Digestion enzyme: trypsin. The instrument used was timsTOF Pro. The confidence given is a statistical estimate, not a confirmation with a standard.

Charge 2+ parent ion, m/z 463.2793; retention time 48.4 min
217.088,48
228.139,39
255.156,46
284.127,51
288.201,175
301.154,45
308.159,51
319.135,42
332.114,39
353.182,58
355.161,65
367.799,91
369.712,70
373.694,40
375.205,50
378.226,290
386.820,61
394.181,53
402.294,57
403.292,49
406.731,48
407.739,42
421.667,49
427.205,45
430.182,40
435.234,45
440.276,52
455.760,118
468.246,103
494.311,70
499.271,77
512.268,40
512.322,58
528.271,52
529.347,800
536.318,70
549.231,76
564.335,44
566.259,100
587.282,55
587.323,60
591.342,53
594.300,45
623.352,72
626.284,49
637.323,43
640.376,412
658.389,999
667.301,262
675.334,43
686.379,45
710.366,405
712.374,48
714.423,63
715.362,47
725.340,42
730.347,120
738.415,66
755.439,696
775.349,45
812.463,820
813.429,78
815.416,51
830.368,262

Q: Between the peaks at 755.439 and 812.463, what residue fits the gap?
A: Observed 57.024, residue mass 57.021, matched to glycine (G).

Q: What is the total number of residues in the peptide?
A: Number of residues: 8.

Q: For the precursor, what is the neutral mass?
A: The neutral mass is 924.544 Da, from (m/z − 1.00728) × 2.

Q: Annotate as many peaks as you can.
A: 288.201 y2, 529.347 y4, 658.389 y5, 755.439 y6, 378.226 y6(2+), 812.463 y7, 406.731 y7(2+), 512.322 y4-NH3, 640.376 y5-H2O, 738.415 y6-NH3, 369.712 y6-NH3(2+), 284.127 int(GPE), 355.161 int(PEQ), 468.246 int(PEQL)

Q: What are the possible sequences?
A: LGPEQLLR 0.99

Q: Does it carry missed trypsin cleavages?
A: No.